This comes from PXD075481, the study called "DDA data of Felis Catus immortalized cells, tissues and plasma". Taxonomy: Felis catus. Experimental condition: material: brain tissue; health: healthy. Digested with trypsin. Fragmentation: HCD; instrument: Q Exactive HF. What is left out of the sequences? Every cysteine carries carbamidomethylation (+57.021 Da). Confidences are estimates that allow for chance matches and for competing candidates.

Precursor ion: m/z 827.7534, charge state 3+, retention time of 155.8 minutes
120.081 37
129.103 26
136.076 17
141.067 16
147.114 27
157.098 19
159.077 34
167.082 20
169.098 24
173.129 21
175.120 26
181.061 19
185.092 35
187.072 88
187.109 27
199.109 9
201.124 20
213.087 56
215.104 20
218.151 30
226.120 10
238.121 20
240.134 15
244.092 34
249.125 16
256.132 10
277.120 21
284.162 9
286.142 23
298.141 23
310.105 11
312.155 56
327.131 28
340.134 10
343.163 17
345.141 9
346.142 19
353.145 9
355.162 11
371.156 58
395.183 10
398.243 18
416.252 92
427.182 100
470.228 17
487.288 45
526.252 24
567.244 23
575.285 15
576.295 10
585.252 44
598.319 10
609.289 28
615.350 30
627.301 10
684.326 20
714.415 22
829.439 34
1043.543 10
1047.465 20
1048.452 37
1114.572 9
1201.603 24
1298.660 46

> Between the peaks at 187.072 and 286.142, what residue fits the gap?
That is a gap of 99.070, so it matches valine (V) (residue mass 99.068).

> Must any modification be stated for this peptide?
The answer is no.

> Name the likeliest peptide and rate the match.
GEVSAPDVDVTLPSADVDVQAPTAK (almost certain)

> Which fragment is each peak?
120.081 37 ?
129.103 26 y(1)-H2O+
136.076 17 ?
141.067 16 ?
147.114 27 y(1)+
157.098 19 ?
159.077 34 a(2)+
167.082 20 ?
169.098 24 ?
173.129 21 ?
175.120 26 ?
181.061 19 ?
185.092 35 ?
187.072 88 b(2)+
187.109 27 ?
199.109 9 ?
201.124 20 y(2)-NH3+
213.087 56 ?
215.104 20 ?
218.151 30 y(2)+
226.120 10 ?
238.121 20 int SAP-H2O
240.134 15 ?
244.092 34 ?
249.125 16 ?
256.132 10 int SAP
277.120 21 ?
284.162 9 ?
286.142 23 b(3)+
298.141 23 ?
310.105 11 ?
312.155 56 int PDV
327.131 28 ?
340.134 10 ?
343.163 17 int DVQ
345.141 9 ?
346.142 19 ?
353.145 9 ?
355.162 11 b(4)-H2O+
371.156 58 int SAPD
395.183 10 ?
398.243 18 y(4)-H2O+
416.252 92 y(4)+
427.182 100 int PDVD
470.228 17 int PSADV
487.288 45 y(5)+
526.252 24 int PDVDV
567.244 23 ?
575.285 15 ?
576.295 10 ?
585.252 44 int PSADVD
598.319 10 y(6)-NH3+
609.289 28 ?
615.350 30 y(6)+
627.301 10 int PDVDVT
684.326 20 ?
714.415 22 y(7)+
829.439 34 y(8)+
1043.543 10 y(10)+
1047.465 20 ?
1048.452 37 ?
1114.572 9 y(11)+
1201.603 24 y(12)+
1298.660 46 y(13)+

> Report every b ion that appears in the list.
b2 and b3.